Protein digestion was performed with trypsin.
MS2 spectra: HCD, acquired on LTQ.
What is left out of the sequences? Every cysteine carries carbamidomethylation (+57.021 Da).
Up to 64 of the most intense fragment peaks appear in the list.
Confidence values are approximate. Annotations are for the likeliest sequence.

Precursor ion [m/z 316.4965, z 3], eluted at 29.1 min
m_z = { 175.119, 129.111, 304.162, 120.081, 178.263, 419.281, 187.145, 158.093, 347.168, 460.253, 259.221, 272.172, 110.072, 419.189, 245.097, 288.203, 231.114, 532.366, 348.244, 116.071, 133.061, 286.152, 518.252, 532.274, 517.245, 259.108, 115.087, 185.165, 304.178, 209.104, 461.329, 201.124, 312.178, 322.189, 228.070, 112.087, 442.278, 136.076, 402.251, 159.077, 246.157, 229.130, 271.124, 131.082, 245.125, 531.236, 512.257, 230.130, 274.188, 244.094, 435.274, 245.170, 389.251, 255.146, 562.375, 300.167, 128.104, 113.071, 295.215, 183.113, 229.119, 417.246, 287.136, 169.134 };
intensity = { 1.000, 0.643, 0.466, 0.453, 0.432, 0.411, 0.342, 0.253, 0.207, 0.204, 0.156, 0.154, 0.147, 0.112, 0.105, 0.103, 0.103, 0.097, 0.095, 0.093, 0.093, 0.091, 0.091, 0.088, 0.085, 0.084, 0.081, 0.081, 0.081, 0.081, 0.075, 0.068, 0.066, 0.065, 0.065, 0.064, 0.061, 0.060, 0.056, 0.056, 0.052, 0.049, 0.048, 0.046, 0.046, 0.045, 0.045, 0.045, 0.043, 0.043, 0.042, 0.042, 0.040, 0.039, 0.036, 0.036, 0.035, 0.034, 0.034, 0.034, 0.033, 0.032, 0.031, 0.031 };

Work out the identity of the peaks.
y1 +R: 175.119
y2 +E: 304.162
y3 +L: 417.246
b4: 531.236
y1-NH3: 158.093
y2-H2O: 286.152
y2-NH3: 287.136
b2-NH3: 271.124
immonium R-NH3: 112.087

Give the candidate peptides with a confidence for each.
MRENLER
Chance of being right: 90%

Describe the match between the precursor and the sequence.
Theoretical m/z 316.4958; mass error +2.3 ppm.

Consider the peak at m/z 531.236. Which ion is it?
The ion b4 gives the peak at m/z 531.236; it corresponds to the first 4 residues (MREN), charge 1+.

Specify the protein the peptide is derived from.
Multifunctional fusion protein (secD2, Q2K961), residues 743 to 749.